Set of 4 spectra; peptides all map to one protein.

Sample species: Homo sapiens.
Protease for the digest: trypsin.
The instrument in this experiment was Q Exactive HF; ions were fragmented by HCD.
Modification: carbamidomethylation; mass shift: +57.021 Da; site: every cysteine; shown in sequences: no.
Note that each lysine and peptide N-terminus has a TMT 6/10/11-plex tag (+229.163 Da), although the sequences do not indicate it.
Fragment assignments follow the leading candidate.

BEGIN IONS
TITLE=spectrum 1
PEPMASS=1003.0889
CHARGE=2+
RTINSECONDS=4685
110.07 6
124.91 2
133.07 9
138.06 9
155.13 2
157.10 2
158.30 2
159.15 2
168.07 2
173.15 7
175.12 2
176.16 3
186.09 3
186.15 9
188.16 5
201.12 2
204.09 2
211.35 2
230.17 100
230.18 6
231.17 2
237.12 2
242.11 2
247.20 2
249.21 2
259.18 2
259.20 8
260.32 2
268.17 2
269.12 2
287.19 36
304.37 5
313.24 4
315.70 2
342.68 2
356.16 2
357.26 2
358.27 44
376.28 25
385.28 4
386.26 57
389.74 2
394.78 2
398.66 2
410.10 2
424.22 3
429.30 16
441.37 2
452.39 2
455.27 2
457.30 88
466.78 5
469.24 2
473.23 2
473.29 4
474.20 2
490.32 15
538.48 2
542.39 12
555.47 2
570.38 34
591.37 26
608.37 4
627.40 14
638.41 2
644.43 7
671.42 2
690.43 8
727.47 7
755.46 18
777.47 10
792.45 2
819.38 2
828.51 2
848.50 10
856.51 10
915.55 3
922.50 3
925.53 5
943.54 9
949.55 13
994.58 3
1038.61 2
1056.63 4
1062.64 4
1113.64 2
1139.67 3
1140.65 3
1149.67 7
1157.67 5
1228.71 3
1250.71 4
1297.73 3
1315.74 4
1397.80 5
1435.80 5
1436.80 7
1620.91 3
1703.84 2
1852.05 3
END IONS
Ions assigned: y1 (376.28), y2 (490.32), y3 (591.37), y4 (690.43), y5 (777.47), y6 (848.50), y7 (949.55), y8 (1062.64), y9 (1149.67), y10 (1250.71), y12 (1435.80), b1 (287.19), b2 (386.26), b3 (457.30), b4 (570.38), b5 (627.40), b6 (755.46), b7 (856.51), b8 (943.54), b9 (1056.63), b10 (1157.67), b11 (1228.71), b12 (1315.74), y2-NH3 (473.29), b8-H2O (925.53), b9-H2O (1038.61), b10-H2O (1139.67), b10-NH3 (1140.65), b12-H2O (1297.73), a1 (259.20), a2 (358.27), a3 (429.30), a4 (542.39), a6 (727.47), a7 (828.51), a8 (915.55), precursor-NH3++ (994.58), internal GQ (186.09), internal SL (201.12), whole tag (230.17), y12 13C (1436.80)
ID: GVAIGQTSLTASVTNK (very high, 99%)

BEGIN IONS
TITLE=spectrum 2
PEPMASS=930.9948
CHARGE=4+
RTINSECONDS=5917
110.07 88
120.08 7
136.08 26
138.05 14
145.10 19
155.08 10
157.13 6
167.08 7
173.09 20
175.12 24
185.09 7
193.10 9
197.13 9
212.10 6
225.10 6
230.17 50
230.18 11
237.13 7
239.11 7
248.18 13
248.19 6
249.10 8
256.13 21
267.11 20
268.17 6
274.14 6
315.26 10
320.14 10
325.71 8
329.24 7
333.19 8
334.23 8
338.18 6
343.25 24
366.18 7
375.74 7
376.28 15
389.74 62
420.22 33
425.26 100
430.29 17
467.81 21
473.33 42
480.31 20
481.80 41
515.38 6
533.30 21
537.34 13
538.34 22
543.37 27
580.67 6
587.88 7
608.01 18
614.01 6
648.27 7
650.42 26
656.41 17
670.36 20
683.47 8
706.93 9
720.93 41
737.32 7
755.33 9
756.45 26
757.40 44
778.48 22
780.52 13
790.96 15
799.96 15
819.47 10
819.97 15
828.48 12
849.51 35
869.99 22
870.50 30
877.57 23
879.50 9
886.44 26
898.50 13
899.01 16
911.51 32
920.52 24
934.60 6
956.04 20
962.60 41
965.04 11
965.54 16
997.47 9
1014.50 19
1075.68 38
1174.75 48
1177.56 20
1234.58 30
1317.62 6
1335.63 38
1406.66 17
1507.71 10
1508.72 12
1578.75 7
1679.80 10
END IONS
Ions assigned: y1 (175.12), y3 (333.19), y4 (420.22), y5 (533.30), y6 (670.36), y7 (757.40), y8 (886.44), y9 (1014.50), y10 (1177.56), y11 (1234.58), y12 (1335.63), y13 (1406.66), y14 (1507.71), y15 (1578.75), y16 (1679.80), b1 (343.25), b2 (480.31), b3 (537.34), b4 (650.42), b4++ (325.71), b5 (778.48), b5++ (389.74), b6 (849.51), b6++ (425.26), b7 (962.60), b7++ (481.80), b8 (1075.68), b8++ (538.34), b9 (1174.75), b9++ (587.88), b10++ (656.41), b11++ (720.93), b12++ (756.45), b13++ (799.96), b14++ (828.48), b17++ (965.04), y9-NH3 (997.47), y12-H2O (1317.62), b13-H2O++ (790.96), b14-H2O++ (819.47), b15-H2O++ (869.99), b16-H2O++ (920.52), b17-H2O++ (956.04), a1 (315.26), a7 (934.60), internal TA-CO (145.10), internal TA-H2O (155.08), internal TA (173.09), internal SH (225.10), internal VH (237.13), internal HE-CO (239.11), internal HE-H2O (249.10), internal TTA-H2O (256.13), internal HE (267.11), internal TTA (274.14), internal SHL (338.18), internal VHE (366.18), immonium H (110.07), immonium Y (136.08), whole tag (230.17), b14-H2O++ 13C (819.97), b15-H2O++ 13C (870.50), b17++ 13C (965.54), y14 13C (1508.72)
ID: LHGLQAILVHEASGTTAITATATGYQESHLSSAR (very high, 99%)

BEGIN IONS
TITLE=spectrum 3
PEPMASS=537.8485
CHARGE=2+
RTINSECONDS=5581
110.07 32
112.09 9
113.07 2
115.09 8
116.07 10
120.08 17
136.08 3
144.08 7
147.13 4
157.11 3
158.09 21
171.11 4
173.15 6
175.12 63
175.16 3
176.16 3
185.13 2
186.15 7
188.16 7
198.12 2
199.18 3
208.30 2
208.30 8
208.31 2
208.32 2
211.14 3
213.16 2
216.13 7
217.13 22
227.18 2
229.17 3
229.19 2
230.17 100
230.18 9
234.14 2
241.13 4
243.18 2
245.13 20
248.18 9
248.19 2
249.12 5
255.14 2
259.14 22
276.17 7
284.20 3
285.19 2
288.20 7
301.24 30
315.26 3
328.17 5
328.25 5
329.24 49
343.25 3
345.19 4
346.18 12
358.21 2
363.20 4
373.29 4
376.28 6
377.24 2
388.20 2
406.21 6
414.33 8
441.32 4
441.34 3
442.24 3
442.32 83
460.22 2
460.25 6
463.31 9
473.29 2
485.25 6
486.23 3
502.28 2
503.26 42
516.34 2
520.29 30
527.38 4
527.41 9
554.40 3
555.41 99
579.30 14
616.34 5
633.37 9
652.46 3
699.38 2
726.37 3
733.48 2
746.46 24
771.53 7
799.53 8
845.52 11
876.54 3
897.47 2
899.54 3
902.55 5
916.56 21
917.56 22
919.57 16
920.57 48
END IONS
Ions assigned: y1 (175.12), y2 (276.17), y4 (520.29), y5 (633.37), y6 (746.46), b1 (329.24), b2 (442.32), b3 (555.41), b4 (652.46), b5 (799.53), y1-H2O (157.11), y1-NH3 (158.09), y2-NH3 (259.14), y3-NH3 (406.21), y4-H2O (502.28), y4-NH3 (503.26), y5-NH3 (616.34), a1 (301.24), a2 (414.33), a3 (527.41), a5 (771.53), internal LL-CO (199.18), internal LP (211.14), internal PF-CO (217.13), internal LL (227.18), internal PF (245.13), internal FT (249.12), internal PFT-H2O (328.17), internal PFT (346.18), internal LPF (358.21), immonium R-NH3 (112.09), immonium F (120.08), whole tag (230.17)
ID: VLLPFTR (very high, 99%)

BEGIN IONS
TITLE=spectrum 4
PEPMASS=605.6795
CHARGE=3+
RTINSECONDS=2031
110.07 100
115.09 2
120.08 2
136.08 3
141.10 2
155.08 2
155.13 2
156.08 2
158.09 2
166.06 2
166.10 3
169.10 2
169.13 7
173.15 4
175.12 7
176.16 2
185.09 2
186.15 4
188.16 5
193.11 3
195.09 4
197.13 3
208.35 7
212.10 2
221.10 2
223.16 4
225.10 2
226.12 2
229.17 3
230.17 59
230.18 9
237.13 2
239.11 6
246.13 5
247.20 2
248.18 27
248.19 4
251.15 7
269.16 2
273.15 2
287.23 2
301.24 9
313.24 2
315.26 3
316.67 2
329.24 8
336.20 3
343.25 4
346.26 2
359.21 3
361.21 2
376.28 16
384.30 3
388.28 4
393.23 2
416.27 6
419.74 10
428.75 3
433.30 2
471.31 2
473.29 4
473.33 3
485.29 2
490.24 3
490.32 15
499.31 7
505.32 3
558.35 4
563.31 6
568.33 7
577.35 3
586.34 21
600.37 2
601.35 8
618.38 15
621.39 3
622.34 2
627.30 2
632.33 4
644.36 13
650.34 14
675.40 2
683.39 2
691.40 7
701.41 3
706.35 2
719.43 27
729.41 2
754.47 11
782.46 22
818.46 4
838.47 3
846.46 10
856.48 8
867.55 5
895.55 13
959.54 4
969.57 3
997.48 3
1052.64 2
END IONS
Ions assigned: y1 (376.28), y2 (490.32), y3 (618.38), y4 (719.43), y5 (856.48), y5++ (428.75), y6 (969.57), y6++ (485.29), b1 (329.24), b2 (416.27), b3 (563.31), b4 (650.34), b6 (846.46), b7 (959.54), y2-NH3 (473.29), y3-H2O (600.37), y3-NH3 (601.35), y4-H2O (701.41), y5-H2O (838.47), y5-H2O++ (419.74), b3-CH4SO (499.31), b4-CH4SO (586.34), b4-H2O (632.33), b5-CH4SO (683.39), b6-CH4SO (782.46), b7-CH4SO (895.55), a1 (301.24), a2 (388.28), a4 (622.34), a6 (818.46), internal PV-CO (169.13), internal SP (185.09), internal PV (197.13), internal HT-H2O (221.10), internal LH-CO (223.16), internal HT (239.11), internal LH (251.15), immonium H (110.07), whole tag (230.17)
ID: VSM[+15.9949]SPVLHTQNK (very high, 99%)

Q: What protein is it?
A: Nuclear pore membrane glycoprotein 210 (NUP210, Q8TEM1).